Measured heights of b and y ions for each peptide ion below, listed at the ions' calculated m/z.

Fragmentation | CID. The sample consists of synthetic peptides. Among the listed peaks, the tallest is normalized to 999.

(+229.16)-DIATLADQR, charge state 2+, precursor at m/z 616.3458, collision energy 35
303.1775 [629] y(2), 345.1971 [70] b(1), 458.2812 [50] b(2), 529.3184 [50] b(3), 602.3256 [10] y(5), 630.3660 [50] b(4), 703.3734 [20] y(6), 743.4501 [60] b(5),
774.4105 [40] y(7), 814.4872 [80] b(6), 887.4945 [50] y(8), 929.5141 [999] b(7), 1057.5728 [20] b(8)

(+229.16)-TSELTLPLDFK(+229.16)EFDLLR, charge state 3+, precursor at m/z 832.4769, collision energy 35
331.2179 [30] b(1), 401.2871 [310] y(3), 418.2499 [20] b(2), 516.3140 [20] y(4), 547.2925 [120] b(3), 575.3451 [20] y(7)^2, 648.8793 [879] y(8)^2, 660.3766 [80] b(4),
663.3824 [80] y(5), 706.3928 [50] y(9)^2, 761.4243 [170] b(5), 762.9348 [60] y(10)^2, 792.4250 [30] y(6), 811.4612 [270] y(11)^2, 852.5028 [40] b(11)^2, 868.0032 [50] y(12)^2,
874.5083 [210] b(6), 917.0241 [130] b(12)^2, 918.5270 [60] y(13)^2, 975.0691 [130] y(14)^2, 990.5583 [30] b(13)^2, 1039.5903 [80] y(15)^2, 1048.0718 [999] b(14)^2, 1083.1064 [140] y(16)^2,
1084.6451 [50] b(8), 1104.6139 [60] b(15)^2, 1149.6830 [20] y(7), 1161.1559 [130] b(16)^2, 1199.6721 [260] b(9), 1296.7513 [30] y(8), 1411.7783 [20] y(9), 1621.9152 [70] y(11)

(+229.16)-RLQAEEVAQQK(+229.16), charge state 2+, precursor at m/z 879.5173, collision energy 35
376.2757 [400] y(1), 386.2713 [190] b(1), 478.7718 [30] b(6)^2, 499.3554 [60] b(2), 504.3343 [320] y(2), 528.3060 [20] b(7)^2, 563.8245 [30] b(8)^2, 627.4139 [210] b(3),
632.3929 [320] y(3), 686.8853 [20] y(10)^2, 691.8831 [140] b(10)^2, 698.4510 [120] b(4), 703.4300 [599] y(4), 802.4984 [999] y(5), 827.4937 [619] b(5), 931.5410 [569] y(6),
956.5363 [709] b(6), 1055.6046 [310] b(7), 1060.5836 [160] y(7), 1126.6418 [370] b(8), 1131.6207 [270] y(8), 1254.7003 [410] b(9), 1259.6793 [140] y(9), 1372.7633 [420] y(10),
1382.7589 [360] b(10)

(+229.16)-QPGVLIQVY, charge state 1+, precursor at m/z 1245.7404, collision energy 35
358.2288 [90] b(1), 512.3030 [60] b(3), 611.3714 [290] b(4), 724.4555 [470] b(5), 837.5396 [589] b(6), 888.5189 [649] y(8), 965.5981 [779] b(7), 1064.6665 [999] b(8)

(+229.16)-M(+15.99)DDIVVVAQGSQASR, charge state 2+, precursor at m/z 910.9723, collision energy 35
333.1881 [20] y(3), 377.2056 [30] b(1), 461.2467 [30] y(4), 492.2325 [90] b(2), 548.2787 [30] y(5), 605.3002 [140] y(6), 607.2595 [320] b(3), 607.8462 [70] y(12)^2,
720.3436 [120] b(4), 733.3588 [160] y(7), 804.3959 [410] y(8), 819.4120 [210] b(5), 903.4643 [130] y(9), 918.4804 [100] b(6), 1002.5327 [390] y(10), 1017.5488 [170] b(7),
1088.5859 [70] b(8), 1101.6011 [310] y(11), 1214.6852 [999] y(12), 1216.6445 [90] b(9), 1329.7122 [410] y(13), 1444.7390 [120] y(14), 1646.8257 [20] b(14)

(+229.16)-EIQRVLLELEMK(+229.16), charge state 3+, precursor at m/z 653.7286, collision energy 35
359.2128 [180] b(1), 375.2251 [20] y(4)^2, 376.2757 [340] y(1), 378.7319 [200] b(4)^2, 428.2661 [110] b(5)^2, 472.2969 [150] b(2), 484.8082 [220] b(6)^2, 496.2884 [20] y(6)^2,
507.3162 [749] y(2), 541.3502 [230] b(7)^2, 552.8304 [20] y(7)^2, 600.3555 [90] b(3), 602.3646 [50] y(8)^2, 605.8715 [769] b(8)^2, 636.3588 [639] y(3), 662.4135 [280] b(9)^2,
680.4152 [50] y(9)^2, 726.9348 [999] b(10)^2, 744.4445 [100] y(10)^2, 749.4429 [649] y(4), 756.4565 [20] b(4), 792.4551 [230] b(11)^2, 800.9865 [589] y(11)^2, 855.5250 [30] b(5),
878.4855 [260] y(5), 968.6090 [60] b(6), 991.5695 [160] y(6), 1081.6931 [50] b(7), 1104.6536 [60] y(7), 1203.7220 [60] y(8), 1210.7357 [80] b(8), 1323.8197 [30] b(9),
1452.8623 [50] b(10), 1583.9028 [20] b(11)

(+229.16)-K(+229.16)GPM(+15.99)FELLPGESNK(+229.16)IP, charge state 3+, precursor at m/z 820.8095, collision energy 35
535.8058 [141] y(8)^2, 582.8280 [197] b(6)^2, 586.4125 [28] y(3), 587.4281 [28] b(1), 592.3478 [28] y(9)^2, 639.3701 [535] b(7)^2, 695.9120 [999] b(8)^2, 700.4555 [28] y(4),
713.4112 [14] y(11)^2, 744.4385 [310] b(9)^2, 772.9492 [127] b(10)^2, 787.4875 [84] y(5), 837.4705 [42] b(11)^2, 916.5301 [28] y(6), 938.0079 [14] b(13)^2, 973.5516 [42] y(7),
1070.6044 [605] y(8), 1183.6884 [42] y(9), 1277.7328 [28] b(7), 1296.7725 [14] y(10), 1390.8169 [113] b(8)

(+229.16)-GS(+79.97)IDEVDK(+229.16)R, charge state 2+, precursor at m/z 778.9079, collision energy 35
373.7397 [10] y(4)^2, 454.1900 [20] b(2), 532.3768 [999] y(2), 567.2741 [10] b(3), 647.4038 [50] y(3), 682.3010 [260] b(4), 691.8521 [40] b(8)^2, 746.4722 [190] y(4),
811.3436 [30] b(5), 875.5148 [280] y(5), 910.4120 [50] b(6), 990.5417 [30] y(6), 1025.4390 [480] b(7), 1103.6259 [60] y(7), 1382.6969 [30] b(8)

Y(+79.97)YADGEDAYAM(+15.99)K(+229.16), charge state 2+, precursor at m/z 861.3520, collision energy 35
376.2757 [390] y(1), 407.1003 [90] b(2), 472.2415 [30] y(6)^2, 478.1374 [60] b(3), 523.3112 [180] y(2), 565.2735 [10] y(8)^2, 593.1643 [70] b(4), 594.3483 [380] y(3),
622.7869 [20] y(9)^2, 650.1858 [30] b(5), 658.3055 [290] y(10)^2, 739.8372 [30] y(11)^2, 757.4116 [430] y(4), 779.2284 [90] b(6), 828.4487 [999] y(5), 894.2553 [80] b(7),
943.4756 [210] y(6), 965.2924 [160] b(8), 1072.5182 [90] y(7), 1128.3557 [240] b(9), 1129.5397 [210] y(8), 1199.3928 [90] b(10), 1244.5667 [190] y(9), 1315.6038 [30] y(10),
1346.4282 [110] b(11)

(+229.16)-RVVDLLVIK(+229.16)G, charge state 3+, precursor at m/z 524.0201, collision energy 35
193.6393 [10] b(1)^2, 243.1735 [20] b(2)^2, 273.6943 [10] y(3)^2, 292.7077 [20] b(3)^2, 323.2285 [20] y(4)^2, 350.2212 [999] b(4)^2, 386.2713 [50] b(1), 406.7632 [150] b(5)^2,
433.2972 [410] y(2), 463.3052 [609] b(6)^2, 485.3397 [30] b(2), 493.8260 [50] y(7)^2, 512.8395 [519] b(7)^2, 543.3602 [10] y(8)^2, 546.3813 [440] y(3), 569.3815 [260] b(8)^2,
584.4081 [30] b(3), 645.4497 [260] y(4), 699.4351 [50] b(4), 758.5338 [60] y(5), 812.5192 [40] b(5), 871.6178 [320] y(6), 925.6032 [100] b(6), 1024.6716 [60] b(7)

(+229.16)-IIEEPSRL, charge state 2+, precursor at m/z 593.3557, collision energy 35
288.2030 [10] y(2), 343.2543 [230] b(1), 456.3383 [140] b(2), 472.2878 [849] y(4), 527.8083 [509] b(7)^2, 585.3809 [340] b(3), 601.3304 [220] y(5), 714.4235 [999] b(4),
730.3730 [120] y(6), 811.4763 [10] b(5), 843.4570 [430] y(7), 898.5083 [60] b(6)

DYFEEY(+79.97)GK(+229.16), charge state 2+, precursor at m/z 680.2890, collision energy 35
279.0975 [170] b(2), 376.2757 [240] y(1), 403.1884 [70] y(4)^2, 426.1660 [180] b(3), 433.2972 [639] y(2), 467.7097 [170] y(5)^2, 541.2439 [999] y(6)^2, 555.2086 [190] b(4),
622.7755 [90] y(7)^2, 676.3268 [10] y(3), 805.3694 [260] y(4), 927.2808 [280] b(6), 934.4120 [90] y(5), 984.3022 [80] b(7), 1081.4805 [40] y(6)